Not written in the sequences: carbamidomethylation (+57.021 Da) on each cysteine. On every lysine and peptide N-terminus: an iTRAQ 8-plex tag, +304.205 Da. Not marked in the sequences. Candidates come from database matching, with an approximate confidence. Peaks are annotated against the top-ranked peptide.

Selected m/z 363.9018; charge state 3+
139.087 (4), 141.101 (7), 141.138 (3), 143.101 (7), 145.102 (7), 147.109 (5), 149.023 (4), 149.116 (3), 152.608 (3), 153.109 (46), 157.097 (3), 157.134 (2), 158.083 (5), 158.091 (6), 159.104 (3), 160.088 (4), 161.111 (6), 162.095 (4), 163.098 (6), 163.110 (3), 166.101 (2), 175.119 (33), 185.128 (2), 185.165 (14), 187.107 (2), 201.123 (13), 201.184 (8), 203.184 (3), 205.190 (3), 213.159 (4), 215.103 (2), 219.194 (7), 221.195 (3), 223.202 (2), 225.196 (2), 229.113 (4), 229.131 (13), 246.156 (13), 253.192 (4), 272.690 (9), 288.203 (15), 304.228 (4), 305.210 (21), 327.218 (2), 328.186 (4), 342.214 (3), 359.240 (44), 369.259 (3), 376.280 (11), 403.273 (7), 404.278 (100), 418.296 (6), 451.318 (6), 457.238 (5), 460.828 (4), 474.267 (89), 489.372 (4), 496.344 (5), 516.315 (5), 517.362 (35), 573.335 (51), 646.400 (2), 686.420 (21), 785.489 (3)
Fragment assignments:
175.119 → y1
246.156 → y2
359.240 → y3
474.267 → y4
573.335 → y5
686.420 → y6
404.278 → b1
517.362 → b2
158.091 → y1-17
229.131 → y2-17
342.214 → y3-17
457.238 → y4-17
489.372 → a2
157.134 → int. IA-28
185.128 → int. IA
185.165 → int. LV-28
187.107 → int. VD-28
213.159 → int. LV
215.103 → int. VD
328.186 → int. LVD
305.210 → whole tag
Hits: {"VLVDIAR": "99%"}
Mods: only the fixed ones; Theoretical neutral mass: 1088.6860 Da; Precursor mass error: -2.3 ppm; Bonds covered: 6 of 6; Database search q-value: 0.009; Source protein: CCT-beta (PTTT1_LOCUS20717, A0A8J9S5J9); Protein's organism: Phaeodactylum tricornutum; Neutral mass: 1088.684 Da; Residues the ladder does not order: none

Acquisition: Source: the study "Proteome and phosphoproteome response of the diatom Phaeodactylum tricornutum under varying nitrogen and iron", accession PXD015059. The sample under study is from Phaeodactylum tricornutum. Sample conditions: material: cells. Digestion of the proteins employed trypsin. Instrument of acquisition: LTQ Orbitrap Velos.